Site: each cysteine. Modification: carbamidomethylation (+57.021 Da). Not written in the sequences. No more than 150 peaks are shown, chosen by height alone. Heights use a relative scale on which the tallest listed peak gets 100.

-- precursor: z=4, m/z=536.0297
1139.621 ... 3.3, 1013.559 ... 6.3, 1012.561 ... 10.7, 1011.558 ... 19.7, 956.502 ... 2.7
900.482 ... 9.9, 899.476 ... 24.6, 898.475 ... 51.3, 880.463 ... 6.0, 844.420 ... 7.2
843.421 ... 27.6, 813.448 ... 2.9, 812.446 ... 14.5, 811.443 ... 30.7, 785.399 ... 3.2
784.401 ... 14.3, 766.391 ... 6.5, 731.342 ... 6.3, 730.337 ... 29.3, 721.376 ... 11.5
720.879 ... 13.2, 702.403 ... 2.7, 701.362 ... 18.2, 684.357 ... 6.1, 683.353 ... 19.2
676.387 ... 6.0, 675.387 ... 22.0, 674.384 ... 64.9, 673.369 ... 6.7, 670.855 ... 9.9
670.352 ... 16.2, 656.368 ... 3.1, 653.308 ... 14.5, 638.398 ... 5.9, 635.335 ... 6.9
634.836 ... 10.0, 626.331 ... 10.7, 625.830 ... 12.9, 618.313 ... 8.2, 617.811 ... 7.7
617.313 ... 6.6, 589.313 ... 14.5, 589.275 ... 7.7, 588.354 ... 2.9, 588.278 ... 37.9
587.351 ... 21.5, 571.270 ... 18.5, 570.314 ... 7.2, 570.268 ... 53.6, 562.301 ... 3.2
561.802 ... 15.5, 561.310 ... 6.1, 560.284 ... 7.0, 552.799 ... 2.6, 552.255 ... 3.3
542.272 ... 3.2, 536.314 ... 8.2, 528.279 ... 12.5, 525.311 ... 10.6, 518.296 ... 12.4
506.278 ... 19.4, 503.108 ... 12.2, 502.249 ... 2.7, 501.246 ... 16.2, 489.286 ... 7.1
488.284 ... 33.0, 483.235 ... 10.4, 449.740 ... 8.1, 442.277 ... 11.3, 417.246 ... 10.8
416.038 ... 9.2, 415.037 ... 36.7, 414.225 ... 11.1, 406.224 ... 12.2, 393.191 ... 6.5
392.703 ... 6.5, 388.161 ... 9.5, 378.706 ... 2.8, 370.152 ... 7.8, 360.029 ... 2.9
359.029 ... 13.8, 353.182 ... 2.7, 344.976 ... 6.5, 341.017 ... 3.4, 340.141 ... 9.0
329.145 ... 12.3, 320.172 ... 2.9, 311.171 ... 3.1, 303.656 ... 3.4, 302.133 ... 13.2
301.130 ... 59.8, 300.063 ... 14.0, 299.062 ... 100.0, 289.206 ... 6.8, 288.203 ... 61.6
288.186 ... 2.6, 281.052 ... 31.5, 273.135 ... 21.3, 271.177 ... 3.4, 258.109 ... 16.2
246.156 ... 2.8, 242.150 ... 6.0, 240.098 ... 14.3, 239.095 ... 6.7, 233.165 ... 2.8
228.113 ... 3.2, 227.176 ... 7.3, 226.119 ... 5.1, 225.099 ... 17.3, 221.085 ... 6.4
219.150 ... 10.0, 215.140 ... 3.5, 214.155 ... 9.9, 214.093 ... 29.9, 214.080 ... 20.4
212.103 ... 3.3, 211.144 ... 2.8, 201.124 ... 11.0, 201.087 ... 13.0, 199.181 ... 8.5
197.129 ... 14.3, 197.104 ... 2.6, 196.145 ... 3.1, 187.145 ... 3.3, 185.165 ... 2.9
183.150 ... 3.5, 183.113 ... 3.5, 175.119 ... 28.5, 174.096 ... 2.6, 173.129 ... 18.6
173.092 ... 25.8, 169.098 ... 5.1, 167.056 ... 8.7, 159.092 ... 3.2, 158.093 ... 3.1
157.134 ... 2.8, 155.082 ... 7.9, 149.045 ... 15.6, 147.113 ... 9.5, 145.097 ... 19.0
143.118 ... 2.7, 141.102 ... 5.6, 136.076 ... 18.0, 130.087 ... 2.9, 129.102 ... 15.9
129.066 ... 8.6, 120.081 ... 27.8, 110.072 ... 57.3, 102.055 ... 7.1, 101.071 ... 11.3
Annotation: 101.071 Q immonium, 102.055 E immonium, 110.072 H immonium, 136.076 Y immonium, 145.097 internal TA-28, 155.082 internal TA-18, 158.093 y1-17, 173.092 internal TA, 173.129 internal SL-28, 174.096 internal TA isotope, 175.119 y1, 183.113 internal SL-18, 187.145 internal LT-28, 197.104 internal SH-28, 197.129 internal LT-18, 201.087 internal AE, 201.124 internal SL, 214.155 internal QL-28, 215.140 internal LT, 225.099 internal SH, 240.098 internal EQ-18, 242.150 internal QL, 258.109 internal EQ, 271.177 y2-17, 273.135 a2, 288.203 y2, 289.206 y2 isotope, 301.130 b2, 302.133 internal TAE, 329.145 internal AEQ, 370.152 b3-18, 388.161 b3, 392.703 b7-18^2, 406.224 y7^2, 417.246 y3, 449.740 y8^2, 483.235 b4-18, 488.284 y4, 489.286 y4 isotope, 501.246 b4, 502.249 b4 isotope, 506.278 y9^2, 560.284 a5, 561.310 y10-18^2, 561.802 y10-17^2, 562.301 y10-17^2 isotope, 570.268 b5-18, 570.314 y10^2, 571.270 b5-18 isotope, 587.351 y5, 588.278 b5, 588.354 y5 isotope, 625.830 y11-18^2, 626.331 y11-18^2 isotope, 634.836 y11^2, 635.335 y11^2 isotope, 656.368 y6-18, 670.352 y12^2, 670.855 y12^2 isotope, 673.369 a6, 674.384 y6, 675.387 y6 isotope, 676.387 y6 2nd isotope, 683.353 b6-18, 684.357 b6-18 isotope, 701.362 b6, 720.879 y13^2, 721.376 y13^2 isotope, 784.401 b7-18, 785.399 b7-18 isotope, 811.443 y7, 812.446 y7 isotope, 813.448 y7 2nd isotope, 880.463 y8-18, 898.475 y8, 899.476 y8 isotope, 900.482 y8 2nd isotope, 1011.558 y9, 1012.561 y9 isotope, 1013.559 y9 2nd isotope, 1139.621 y10
Top hit: HYSLSLTAEQLSHSVAELR
Confidence: near certain, 99%
Alternative assignments: none
Error: -0.7 ppm
Matched intensity: 64%
Bonds covered: 17 of 18
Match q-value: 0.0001
Neutral mass: 2140.090 Da

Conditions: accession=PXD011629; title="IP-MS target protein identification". Monoclonal antibodies were used to immunoprecipitate their target proteins from cell culture extracts, maize or zebrafish tissue lysates. The specific bands, identified by comparison with a negative antibody control on SDS-PAGE and Western blot, were excised and analysed by LC-MS/MS to identify the antigen. Recorded for this sample: material: SDS-PAGE gel band of immunoprecipitate; treatment: immunoprecipitation with monoclonal antibody; extract: antibody pull-down, in-gel digest. Protein cleavage by trypsin. Precursors were fragmented using HCD.